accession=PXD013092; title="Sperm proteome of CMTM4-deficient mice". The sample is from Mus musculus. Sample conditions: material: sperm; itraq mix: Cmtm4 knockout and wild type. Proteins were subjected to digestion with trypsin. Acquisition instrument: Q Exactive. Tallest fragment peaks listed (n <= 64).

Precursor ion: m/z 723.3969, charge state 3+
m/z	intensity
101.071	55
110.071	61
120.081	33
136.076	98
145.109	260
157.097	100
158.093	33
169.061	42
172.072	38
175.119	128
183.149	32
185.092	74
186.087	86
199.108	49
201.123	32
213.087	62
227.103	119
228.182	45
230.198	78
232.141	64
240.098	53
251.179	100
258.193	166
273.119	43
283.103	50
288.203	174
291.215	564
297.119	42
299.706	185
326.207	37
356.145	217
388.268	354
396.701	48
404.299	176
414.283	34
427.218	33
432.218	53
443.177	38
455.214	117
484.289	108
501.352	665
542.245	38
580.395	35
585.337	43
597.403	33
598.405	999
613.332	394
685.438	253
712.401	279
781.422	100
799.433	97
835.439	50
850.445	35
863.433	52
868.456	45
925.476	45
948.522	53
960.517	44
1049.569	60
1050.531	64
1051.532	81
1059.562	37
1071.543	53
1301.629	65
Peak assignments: 101.071 (Imm-Q); 145.109 (cleaved tag); 157.097 (int(SP-CO)); 158.093 (int(GQ-CO)); 172.072 (int(GN)); 185.092 (int(SP)); 186.087 (int(GQ)); 199.108 (int(PE-CO)); 201.123 (int(LS)); 227.103 (int(PE)); 230.198 (a1); 251.179 (y3++); 258.193 (b1); 273.119 (int(SGQ)); 291.215 (y1); 299.706 (y4++); 356.145 (int(PEE)); 404.299 (y2); 455.214 (int(PEEV)); 484.289 (b3); 501.352 (y3); 542.245 (int(PEEVS)); 580.395 (y4-H2O); 585.337 (a4); 598.405 (y4); 613.332 (b4); 685.438 (y5); 712.401 (b5); 781.422 (b6-H2O); 799.433 (b6); 868.456 (b7-H2O); 925.476 (b8-H2O); 1071.543 (b9)
ID: [+144.1021]-LPEEVSSGQQGNLSPPLK[+144.1021] (prob. 99%)
Chemical formula: C89[13C]6H158N24[15N]2O31; Calculated monoisotopic mass: 2167.1728 Da; Explained intensity: 73%; Bond coverage: 11 of 17; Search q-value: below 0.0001; Protein: Leucine rich repeat containing 37A (Lrrc37a, B1AWG4); Position in protein: 884-901; Measured neutral mass: 2167.169 Da; Order not fixed by the main ion series: P2-E3, S7-Q9, Q10-L13